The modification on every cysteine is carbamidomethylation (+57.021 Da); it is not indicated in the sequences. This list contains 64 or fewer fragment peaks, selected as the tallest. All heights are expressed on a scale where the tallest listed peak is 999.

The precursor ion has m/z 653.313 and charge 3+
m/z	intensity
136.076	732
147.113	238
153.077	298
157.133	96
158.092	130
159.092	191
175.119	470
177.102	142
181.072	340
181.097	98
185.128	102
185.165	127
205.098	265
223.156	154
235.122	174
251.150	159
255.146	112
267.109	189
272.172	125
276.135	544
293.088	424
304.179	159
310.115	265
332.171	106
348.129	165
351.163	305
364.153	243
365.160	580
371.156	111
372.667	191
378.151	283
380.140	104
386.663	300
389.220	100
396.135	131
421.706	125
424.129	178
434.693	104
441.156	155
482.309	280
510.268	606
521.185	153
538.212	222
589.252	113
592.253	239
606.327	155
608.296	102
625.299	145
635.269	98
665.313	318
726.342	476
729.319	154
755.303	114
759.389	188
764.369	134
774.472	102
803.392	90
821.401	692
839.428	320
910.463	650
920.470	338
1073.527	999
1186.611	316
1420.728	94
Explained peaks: 175.119 [y1 +R] | 510.268 [y4 +TAY] | 625.299 [y5 +D] | 726.342 [y6 +T] | 839.428 [y7 +I] | 910.463 [y8 +A] | 1073.527 [y9 +Y] | 1186.611 [y10 +I] | 1420.728 [y12 +PH] | 759.389 [y13^2 +P] | 181.072 [b1 +[Carbamyl]-H] | 310.115 [b2 +E] | 441.156 [b3 +M] | 538.212 [b4 +P] | 386.663 [b6^2 +PH] | 158.092 [y1-NH3] | 153.077 [a1] | 157.133 [int(AI-CO)] | 185.128 [int(AI)] | 223.156 [int(HI-CO)] | 251.150 [int(HI)] | 332.171 [int(PPH)] | 136.076 [Imm-Y]
Assignment: [Carbamyl]-HEMPPHIYAITDTAYR (prob. 0.99)
Modifications: carbamylation on the N-terminus
Chemical formula: C87H128N24O26S
Theoretical neutral mass: 1956.9152 Da
Intensity explained: 46%
Backbone bonds with an ion: 12 of 15
Protein match: Myosin-9 (MYH9, P35579)
Protein positions: 144-159
Organism: Homo sapiens
Neutral mass: 1956.917 Da
Order not shown by the fragments: P5-H6, T13-Y15

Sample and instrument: The analysed material came from Homo sapiens. Conditions of this sample: material: lung tissue; clinical group: lung squamous cell carcinoma tumor; method: label-free LC-MS/MS, Q Exactive, basic reversed-phase fractionation; fraction: bRPLC fraction 08. The proteins underwent trypsin digestion. Fragmentation technique: HCD.